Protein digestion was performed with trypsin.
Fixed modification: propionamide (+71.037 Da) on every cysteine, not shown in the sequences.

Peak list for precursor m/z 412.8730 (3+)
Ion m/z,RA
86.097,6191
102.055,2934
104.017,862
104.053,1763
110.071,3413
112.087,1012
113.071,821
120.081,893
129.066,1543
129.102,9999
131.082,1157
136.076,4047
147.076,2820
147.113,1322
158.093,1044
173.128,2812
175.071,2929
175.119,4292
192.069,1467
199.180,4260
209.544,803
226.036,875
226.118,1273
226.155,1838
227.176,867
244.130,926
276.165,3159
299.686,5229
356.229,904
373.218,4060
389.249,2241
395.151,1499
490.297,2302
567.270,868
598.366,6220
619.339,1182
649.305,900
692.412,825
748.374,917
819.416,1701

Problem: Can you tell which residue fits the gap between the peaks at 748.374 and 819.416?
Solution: Gap of 71.042 observed, consistent with residue mass 71.037 for alanine (A).

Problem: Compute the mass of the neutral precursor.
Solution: 1235.597 Da, the result of (m/z minus 1.00728) times 3.

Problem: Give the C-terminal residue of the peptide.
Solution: Residue: arginine (R).

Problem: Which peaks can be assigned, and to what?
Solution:
  86.097 immonium L/I
  102.055 immonium E
  112.087 immonium R-NH3
  147.076 a2
  158.093 y1-NH3
  175.071 b2
  175.119 y1
  276.165 y2
  389.249 y3
  490.297 y4
  619.339 y5
  748.374 y6
  819.416 y7

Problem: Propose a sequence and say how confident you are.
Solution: SSDKAEETLTR, firm, 99%

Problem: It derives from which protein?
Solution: ATP-dependent RNA helicase DDX50 (Ddx50, Q99MJ9), residues 119 to 129.

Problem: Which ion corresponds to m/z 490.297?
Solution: m/z 490.297 corresponds to y4, i.e. the last 4 residues (TLTR), charge 1+.

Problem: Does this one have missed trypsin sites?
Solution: Number missed: 1, directly after K4.